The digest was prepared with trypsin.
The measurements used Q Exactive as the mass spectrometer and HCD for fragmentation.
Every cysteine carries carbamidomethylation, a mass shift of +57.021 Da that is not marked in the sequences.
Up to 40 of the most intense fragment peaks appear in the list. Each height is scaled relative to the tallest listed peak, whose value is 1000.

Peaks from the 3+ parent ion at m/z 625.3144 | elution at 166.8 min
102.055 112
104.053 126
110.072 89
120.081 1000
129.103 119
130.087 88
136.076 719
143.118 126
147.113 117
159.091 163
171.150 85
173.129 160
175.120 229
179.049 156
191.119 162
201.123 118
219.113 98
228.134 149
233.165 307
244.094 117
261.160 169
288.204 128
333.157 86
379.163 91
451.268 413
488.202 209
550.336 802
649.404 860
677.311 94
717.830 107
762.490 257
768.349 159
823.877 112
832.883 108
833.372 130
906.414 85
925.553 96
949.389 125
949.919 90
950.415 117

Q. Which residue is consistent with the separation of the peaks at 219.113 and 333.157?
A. The separation is 114.044, consistent with asparagine (N) at residue mass 114.043.

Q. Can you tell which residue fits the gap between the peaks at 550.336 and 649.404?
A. Gap 99.068: valine (V), residue mass 99.068.

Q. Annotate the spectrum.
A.
y1 175.120
y2 288.204
y3 451.268
y4 550.336
y5 649.404
y6 762.490
y7 925.553
b2 219.113
b3 333.157
b9 949.389
a2 191.119
internal NE 244.094
internal PSTSD 488.202
imm(E) 102.055
imm(F) 120.081
imm(Y) 136.076

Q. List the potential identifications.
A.
1. AFNEPSTSDYLVVYLR [99%]